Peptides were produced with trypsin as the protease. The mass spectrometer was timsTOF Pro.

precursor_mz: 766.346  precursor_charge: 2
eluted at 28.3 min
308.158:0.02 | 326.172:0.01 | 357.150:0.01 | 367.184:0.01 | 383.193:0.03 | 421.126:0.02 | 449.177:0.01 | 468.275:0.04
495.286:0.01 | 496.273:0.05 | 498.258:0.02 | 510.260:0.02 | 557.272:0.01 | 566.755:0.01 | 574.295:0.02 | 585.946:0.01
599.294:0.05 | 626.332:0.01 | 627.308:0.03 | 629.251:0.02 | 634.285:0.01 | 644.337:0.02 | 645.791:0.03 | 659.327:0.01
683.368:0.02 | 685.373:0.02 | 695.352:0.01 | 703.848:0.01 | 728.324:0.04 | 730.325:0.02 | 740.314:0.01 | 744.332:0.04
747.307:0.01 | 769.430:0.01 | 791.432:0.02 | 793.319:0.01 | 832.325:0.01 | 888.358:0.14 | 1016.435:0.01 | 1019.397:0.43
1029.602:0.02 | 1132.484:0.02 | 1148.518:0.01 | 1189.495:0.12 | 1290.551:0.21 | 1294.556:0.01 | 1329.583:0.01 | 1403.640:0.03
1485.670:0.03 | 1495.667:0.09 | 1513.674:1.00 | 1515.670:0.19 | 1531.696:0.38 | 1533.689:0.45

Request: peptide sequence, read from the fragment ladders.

Charge 2+ and m/z 766.346 put the neutral mass of the precursor at 1530.677 Da.

y series read C-terminus first; origin at water plus a proton (19.018):
y 599.294: +580.276 = a stretch of undetermined residues
y 728.324: +129.030 = E
y 888.358: +160.034 = C(+57.02)
y 1019.397: +131.039 = M
y 1132.484: +113.087 = L/I
y 1189.495: +57.011 = G
y 1290.551: +101.056 = T
y 1403.640: +113.089 = L/I
Between the last y ion and the whole peptide (MH+): 128.04 = Q

So far the sequence reads QLTGLMC(+57.02)E(580.276 Da), with masses in place of the unread parts. Leu and Ile weigh the same, so both are written L.

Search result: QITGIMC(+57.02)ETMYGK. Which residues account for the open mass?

580.276 = TMYGK (calculated 580.268)
Total: 1530.688 Da calculated, 1530.677 Da from the precursor.

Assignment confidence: 0.99
Ion assignments: 599.294 -> y5; 728.324 -> y6 +E; 888.358 -> y7 +C(+57.02); 1019.397 -> y8 +M; 1132.484 -> y9 +I; 566.755 -> y9(2+); 1189.495 -> y10 +G; 1290.551 -> y11 +T; 645.791 -> y11(2+); 1403.640 -> y12 +I; 644.337 -> b6; 326.172 -> b3-NH3; 383.193 -> b4-NH3; 495.286 -> b5-H2O; 496.273 -> b5-NH3; 626.332 -> b6-H2O; 627.308 -> b6-NH3; 1016.435 -> b9-H2O; 1531.696 -> precursor